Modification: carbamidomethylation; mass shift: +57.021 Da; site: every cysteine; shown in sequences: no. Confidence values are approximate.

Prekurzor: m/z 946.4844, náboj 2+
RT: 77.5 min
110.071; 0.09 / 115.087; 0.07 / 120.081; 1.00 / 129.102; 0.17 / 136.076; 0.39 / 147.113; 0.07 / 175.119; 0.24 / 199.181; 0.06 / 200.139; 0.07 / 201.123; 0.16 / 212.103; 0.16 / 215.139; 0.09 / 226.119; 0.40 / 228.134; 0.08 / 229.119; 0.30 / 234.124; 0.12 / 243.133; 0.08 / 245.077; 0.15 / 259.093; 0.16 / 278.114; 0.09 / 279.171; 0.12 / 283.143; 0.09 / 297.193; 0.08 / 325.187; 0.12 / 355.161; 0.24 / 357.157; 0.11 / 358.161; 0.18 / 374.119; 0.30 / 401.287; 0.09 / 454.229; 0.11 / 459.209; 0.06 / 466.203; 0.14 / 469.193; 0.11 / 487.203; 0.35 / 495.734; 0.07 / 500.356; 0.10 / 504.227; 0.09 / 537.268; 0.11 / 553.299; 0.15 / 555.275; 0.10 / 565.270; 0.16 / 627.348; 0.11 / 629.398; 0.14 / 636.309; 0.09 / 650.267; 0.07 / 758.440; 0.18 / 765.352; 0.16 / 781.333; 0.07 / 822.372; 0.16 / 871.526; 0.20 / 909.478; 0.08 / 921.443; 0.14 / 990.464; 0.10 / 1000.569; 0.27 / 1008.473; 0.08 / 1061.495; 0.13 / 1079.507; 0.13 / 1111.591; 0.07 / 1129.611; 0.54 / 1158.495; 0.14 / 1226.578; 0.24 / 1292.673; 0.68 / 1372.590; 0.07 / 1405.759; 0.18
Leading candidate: IDEELYEELEEVLIR [99%]
Chemical formula: C84H134N18O31 | Error: +4.2 ppm | Share of listed intensity explained: 42% | Bond coverage: 12 of 14 | Precursor neutral mass: 1890.954 Da | Order not shown by the fragments: I1-D2
Peak identities:
110.071; 0.09 = ? / 115.087; 0.07 = ? / 120.081; 1.00 = ? / 129.102; 0.17 = ? / 136.076; 0.39 = imm. Y / 147.113; 0.07 = ? / 175.119; 0.24 = y(1)+ / 199.181; 0.06 = ? / 200.139; 0.07 = ? / 201.123; 0.16 = a(2)+ / 212.103; 0.16 = ? / 215.139; 0.09 = ? / 226.119; 0.40 = ? / 228.134; 0.08 = ? / 229.119; 0.30 = b(2)+ / 234.124; 0.12 = ? / 243.133; 0.08 = ? / 245.077; 0.15 = ? / 259.093; 0.16 = ? / 278.114; 0.09 = ? / 279.171; 0.12 = ? / 283.143; 0.09 = ? / 297.193; 0.08 = ? / 325.187; 0.12 = ? / 355.161; 0.24 = ? / 357.157; 0.11 = ? / 358.161; 0.18 = b(3)+ / 374.119; 0.30 = internal-DEE / 401.287; 0.09 = y(3)+ / 454.229; 0.11 = ? / 459.209; 0.06 = a(4)+ / 466.203; 0.14 = ? / 469.193; 0.11 = b(4)-H2O+ / 487.203; 0.35 = b(4)+ / 495.734; 0.07 = ? / 500.356; 0.10 = y(4)+ / 504.227; 0.09 = ? / 537.268; 0.11 = ? / 553.299; 0.15 = ? / 555.275; 0.10 = ? / 565.270; 0.16 = ? / 627.348; 0.11 = ? / 629.398; 0.14 = y(5)+ / 636.309; 0.09 = ? / 650.267; 0.07 = ? / 758.440; 0.18 = y(6)+ / 765.352; 0.16 = ? / 781.333; 0.07 = ? / 822.372; 0.16 = ? / 871.526; 0.20 = y(7)+ / 909.478; 0.08 = ? / 921.443; 0.14 = ? / 990.464; 0.10 = ? / 1000.569; 0.27 = y(8)+ / 1008.473; 0.08 = ? / 1061.495; 0.13 = ? / 1079.507; 0.13 = ? / 1111.591; 0.07 = y(9)-H2O+ / 1129.611; 0.54 = y(9)+ / 1158.495; 0.14 = ? / 1226.578; 0.24 = ? / 1292.673; 0.68 = y(10)+ / 1372.590; 0.07 = ? / 1405.759; 0.18 = y(11)+

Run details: The digest was prepared with trypsin. Mass spectrometer Orbitrap Exploris 480, fragmentation HCD.